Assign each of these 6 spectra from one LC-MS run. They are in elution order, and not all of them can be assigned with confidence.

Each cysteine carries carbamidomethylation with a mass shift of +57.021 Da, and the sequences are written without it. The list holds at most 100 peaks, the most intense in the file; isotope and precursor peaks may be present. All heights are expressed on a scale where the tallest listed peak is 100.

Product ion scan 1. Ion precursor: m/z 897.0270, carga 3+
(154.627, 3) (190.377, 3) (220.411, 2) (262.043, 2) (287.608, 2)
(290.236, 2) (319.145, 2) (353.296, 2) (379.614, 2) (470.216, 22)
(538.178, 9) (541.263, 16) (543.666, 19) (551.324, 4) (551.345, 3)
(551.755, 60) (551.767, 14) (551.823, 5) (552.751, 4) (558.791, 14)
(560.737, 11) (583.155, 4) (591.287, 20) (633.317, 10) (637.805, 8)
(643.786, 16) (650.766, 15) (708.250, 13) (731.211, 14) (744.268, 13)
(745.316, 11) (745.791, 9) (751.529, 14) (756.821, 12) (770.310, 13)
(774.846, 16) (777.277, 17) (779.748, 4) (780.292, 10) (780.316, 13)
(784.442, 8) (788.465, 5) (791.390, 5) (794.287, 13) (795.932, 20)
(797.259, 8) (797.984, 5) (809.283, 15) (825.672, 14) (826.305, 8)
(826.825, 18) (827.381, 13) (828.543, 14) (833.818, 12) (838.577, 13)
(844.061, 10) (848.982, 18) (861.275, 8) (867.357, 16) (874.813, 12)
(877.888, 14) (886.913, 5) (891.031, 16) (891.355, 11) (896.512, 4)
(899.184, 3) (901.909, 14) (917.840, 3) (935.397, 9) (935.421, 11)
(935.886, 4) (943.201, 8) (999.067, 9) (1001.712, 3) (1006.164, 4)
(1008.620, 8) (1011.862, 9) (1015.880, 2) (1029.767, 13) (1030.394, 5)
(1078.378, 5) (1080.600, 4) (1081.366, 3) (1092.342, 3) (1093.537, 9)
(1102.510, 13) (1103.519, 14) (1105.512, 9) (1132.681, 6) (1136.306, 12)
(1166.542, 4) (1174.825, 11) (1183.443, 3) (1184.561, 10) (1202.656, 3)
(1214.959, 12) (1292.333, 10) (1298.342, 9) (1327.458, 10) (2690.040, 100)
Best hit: unknown

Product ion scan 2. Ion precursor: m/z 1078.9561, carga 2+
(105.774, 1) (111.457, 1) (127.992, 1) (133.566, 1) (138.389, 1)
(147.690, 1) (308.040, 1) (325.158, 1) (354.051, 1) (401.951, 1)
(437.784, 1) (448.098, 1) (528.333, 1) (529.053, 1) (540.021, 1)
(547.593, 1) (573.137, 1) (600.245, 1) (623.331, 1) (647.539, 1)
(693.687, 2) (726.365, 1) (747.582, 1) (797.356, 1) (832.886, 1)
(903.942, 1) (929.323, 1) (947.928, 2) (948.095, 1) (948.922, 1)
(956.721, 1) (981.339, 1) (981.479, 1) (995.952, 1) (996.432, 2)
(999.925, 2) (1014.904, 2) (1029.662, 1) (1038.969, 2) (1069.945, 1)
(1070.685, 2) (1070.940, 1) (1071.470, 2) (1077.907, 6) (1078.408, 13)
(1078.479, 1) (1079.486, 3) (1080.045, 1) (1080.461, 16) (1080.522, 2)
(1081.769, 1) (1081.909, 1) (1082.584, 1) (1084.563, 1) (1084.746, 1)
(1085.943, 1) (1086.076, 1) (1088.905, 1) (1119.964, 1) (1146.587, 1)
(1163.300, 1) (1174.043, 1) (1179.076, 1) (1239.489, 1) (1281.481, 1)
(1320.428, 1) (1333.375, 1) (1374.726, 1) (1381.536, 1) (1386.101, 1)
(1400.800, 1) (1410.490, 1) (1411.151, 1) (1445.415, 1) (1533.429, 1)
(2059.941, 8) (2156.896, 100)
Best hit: no reliable match

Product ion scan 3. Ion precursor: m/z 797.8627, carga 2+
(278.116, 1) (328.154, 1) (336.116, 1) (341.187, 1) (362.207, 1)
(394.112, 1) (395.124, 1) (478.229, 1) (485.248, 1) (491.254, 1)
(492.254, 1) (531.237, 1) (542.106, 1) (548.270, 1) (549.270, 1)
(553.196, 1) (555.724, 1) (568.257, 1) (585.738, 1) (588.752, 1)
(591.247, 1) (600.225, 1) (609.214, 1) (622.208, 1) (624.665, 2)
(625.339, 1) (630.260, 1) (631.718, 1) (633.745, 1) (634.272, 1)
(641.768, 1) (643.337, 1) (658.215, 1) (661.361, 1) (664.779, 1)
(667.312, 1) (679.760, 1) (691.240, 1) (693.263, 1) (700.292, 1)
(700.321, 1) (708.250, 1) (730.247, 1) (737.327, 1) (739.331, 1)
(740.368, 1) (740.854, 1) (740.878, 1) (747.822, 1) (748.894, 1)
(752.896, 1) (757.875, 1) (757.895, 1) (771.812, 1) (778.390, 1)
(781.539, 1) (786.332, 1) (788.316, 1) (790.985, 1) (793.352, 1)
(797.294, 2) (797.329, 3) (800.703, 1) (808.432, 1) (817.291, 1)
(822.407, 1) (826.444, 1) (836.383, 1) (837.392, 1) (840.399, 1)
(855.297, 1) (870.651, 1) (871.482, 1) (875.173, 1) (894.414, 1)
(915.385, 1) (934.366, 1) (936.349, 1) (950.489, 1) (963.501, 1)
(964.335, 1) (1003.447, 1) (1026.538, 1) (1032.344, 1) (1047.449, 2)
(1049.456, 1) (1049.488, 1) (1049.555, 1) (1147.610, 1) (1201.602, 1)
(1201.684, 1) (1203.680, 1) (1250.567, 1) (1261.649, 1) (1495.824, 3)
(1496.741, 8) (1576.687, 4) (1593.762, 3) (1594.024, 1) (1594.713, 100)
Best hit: EFGEQEVDLVNCR
Posterior probability: 0.40
Annotation: 531.237 is y4-NH3 | 548.270 is y4 | 549.270 is y4 isotope | 591.247 is b5 | 934.366 is b8 | 1047.449 is b9 | 1594.713 is parent

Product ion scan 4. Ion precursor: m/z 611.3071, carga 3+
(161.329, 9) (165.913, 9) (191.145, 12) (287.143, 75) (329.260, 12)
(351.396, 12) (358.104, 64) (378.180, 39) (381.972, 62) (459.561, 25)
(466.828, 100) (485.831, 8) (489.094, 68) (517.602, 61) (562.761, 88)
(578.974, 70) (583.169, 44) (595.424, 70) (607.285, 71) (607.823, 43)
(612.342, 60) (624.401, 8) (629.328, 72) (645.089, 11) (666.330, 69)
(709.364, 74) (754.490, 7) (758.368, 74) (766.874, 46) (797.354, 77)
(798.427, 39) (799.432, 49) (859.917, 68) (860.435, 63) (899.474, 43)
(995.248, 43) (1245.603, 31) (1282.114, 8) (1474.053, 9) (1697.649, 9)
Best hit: IWDPTPSHTPAGAATPGR
Posterior probability: 0.85
Modified residues: none
Explained intensity: 22%
Bond coverage: 5 of 17
Annotation: 629.328 is y7 | 666.330 is b13++ | 709.364 is y15++ | 758.368 is y16-NH3++ | 766.874 is y16++ | 859.917 is y17++

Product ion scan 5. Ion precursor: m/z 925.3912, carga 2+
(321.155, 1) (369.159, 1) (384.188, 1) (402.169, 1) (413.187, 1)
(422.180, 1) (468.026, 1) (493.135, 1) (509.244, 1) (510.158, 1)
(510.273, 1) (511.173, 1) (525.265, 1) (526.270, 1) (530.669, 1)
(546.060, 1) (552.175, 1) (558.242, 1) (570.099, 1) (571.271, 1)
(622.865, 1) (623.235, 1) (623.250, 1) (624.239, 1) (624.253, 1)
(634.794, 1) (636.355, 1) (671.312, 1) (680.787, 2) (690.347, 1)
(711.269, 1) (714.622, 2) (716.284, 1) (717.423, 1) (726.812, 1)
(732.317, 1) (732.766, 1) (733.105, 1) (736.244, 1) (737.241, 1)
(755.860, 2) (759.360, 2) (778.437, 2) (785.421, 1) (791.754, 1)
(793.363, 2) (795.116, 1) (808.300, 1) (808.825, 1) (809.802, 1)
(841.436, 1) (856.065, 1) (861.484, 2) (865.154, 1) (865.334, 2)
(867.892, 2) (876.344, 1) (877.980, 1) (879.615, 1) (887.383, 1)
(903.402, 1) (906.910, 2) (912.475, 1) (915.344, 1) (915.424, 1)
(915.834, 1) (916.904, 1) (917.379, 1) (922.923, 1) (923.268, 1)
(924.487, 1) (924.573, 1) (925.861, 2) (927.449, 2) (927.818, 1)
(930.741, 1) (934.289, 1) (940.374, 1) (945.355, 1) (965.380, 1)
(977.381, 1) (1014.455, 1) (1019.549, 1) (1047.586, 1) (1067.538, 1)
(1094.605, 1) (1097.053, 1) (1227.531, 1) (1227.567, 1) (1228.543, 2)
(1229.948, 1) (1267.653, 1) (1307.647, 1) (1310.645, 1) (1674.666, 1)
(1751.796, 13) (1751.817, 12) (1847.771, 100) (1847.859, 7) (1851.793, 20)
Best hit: no confident match

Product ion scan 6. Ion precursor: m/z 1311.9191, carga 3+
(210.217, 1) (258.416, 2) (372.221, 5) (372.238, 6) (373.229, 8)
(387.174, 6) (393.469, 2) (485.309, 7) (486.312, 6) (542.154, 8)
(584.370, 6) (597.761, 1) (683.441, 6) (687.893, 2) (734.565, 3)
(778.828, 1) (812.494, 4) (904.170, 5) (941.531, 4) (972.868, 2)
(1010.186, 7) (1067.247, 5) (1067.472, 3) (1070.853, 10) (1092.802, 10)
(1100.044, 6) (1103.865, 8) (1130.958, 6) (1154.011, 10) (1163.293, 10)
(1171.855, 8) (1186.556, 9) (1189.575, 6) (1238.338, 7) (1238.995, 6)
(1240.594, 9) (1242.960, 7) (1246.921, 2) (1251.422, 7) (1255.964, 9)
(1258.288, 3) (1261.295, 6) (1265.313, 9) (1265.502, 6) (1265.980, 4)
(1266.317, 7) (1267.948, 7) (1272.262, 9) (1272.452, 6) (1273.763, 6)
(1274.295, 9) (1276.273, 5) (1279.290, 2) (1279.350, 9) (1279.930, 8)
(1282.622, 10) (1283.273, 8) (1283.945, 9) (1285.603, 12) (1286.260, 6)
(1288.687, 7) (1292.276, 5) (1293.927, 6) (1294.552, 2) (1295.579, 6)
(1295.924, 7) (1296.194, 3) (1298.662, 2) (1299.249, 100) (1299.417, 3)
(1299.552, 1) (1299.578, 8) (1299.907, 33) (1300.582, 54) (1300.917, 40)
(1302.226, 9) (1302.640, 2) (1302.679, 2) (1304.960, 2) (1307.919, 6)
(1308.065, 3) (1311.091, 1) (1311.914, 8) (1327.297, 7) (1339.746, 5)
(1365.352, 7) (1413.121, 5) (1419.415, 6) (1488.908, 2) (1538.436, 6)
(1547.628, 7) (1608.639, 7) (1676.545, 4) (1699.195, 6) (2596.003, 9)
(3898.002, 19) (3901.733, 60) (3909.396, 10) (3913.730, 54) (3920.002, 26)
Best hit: not identified

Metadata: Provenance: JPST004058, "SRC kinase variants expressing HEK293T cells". Source species: Homo sapiens. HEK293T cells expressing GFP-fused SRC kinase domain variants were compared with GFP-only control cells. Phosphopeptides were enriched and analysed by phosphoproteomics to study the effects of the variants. The sample: strain: HEK293T; material: cell lysate; extract: TiO2 phosphopeptide enrichment. The digesting enzyme was trypsin.